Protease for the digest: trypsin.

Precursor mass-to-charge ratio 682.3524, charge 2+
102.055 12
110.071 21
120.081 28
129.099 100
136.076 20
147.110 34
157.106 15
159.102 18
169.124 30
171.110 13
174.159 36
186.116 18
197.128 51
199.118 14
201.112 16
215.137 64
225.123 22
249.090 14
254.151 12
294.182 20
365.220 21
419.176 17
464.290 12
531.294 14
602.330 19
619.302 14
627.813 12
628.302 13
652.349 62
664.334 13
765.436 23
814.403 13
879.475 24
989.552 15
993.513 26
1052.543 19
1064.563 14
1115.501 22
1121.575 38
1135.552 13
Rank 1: ELGANNIGMVAFK - 0.99
Elemental formula: C60H98N16O18S
Calculated monoisotopic mass: 1362.6966 Da
Precursor error: -4.6 ppm
Share of listed intensity explained: 41%
Bond coverage: 10 of 12
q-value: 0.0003
Precursor neutral mass: 1362.690 Da
Residues whose order the peaks leave open: E1-L2, G8-M9
Matched peaks:
102.055 12 a1
110.071 21 none
120.081 28 imm. F
129.099 100 none
136.076 20 none
147.110 34 y1
157.106 15 none
159.102 18 none
169.124 30 none
171.110 13 none
174.159 36 none
186.116 18 none
197.128 51 none
199.118 14 none
201.112 16 none
215.137 64 a2
225.123 22 b2-H2O
249.090 14 none
254.151 12 none
294.182 20 y2
365.220 21 y3
419.176 17 none
464.290 12 y4
531.294 14 none
602.330 19 none
619.302 14 none
627.813 12 none
628.302 13 none
652.349 62 y6
664.334 13 none
765.436 23 y7
814.403 13 none
879.475 24 y8
989.552 15 none
993.513 26 y9
1052.543 19 none
1064.563 14 y10
1115.501 22 none
1121.575 38 y11
1135.552 13 none